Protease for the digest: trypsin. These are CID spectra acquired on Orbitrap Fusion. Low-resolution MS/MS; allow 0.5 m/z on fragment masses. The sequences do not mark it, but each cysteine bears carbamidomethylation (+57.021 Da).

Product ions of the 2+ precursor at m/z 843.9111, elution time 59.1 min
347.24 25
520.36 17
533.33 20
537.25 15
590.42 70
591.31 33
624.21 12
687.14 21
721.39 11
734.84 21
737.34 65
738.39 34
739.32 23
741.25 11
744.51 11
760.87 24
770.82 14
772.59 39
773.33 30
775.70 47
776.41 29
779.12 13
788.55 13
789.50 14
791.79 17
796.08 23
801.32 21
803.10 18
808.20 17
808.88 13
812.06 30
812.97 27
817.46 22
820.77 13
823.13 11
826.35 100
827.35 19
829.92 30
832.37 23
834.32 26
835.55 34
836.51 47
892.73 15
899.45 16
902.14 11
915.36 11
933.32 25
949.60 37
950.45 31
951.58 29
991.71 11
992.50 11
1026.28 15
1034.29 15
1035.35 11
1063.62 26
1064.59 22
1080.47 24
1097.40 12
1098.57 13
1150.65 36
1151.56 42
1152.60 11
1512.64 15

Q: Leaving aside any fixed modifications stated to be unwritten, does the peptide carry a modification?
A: Affirmative: oxidation on M10.

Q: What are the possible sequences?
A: GMSNFSNLVM(ox)GSVATR
Match probability: 0.99

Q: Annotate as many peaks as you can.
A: 347.24 y3 | 533.33 y5 | 537.25 b5 | 590.42 y6 | 591.31 y6 isotope | 624.21 b6 | 721.39 b7-17 | 737.34 y7 | 836.51 y8 | 949.60 y9 | 1063.62 y10 | 1064.59 y10 isotope | 1080.47 b10-17 | 1097.40 b10 | 1150.65 y11 | 1512.64 b15

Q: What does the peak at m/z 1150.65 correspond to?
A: The ion y11 gives the peak at m/z 1150.65; it corresponds to the last 11 residues (SNLVMGSVATR), charge 1+.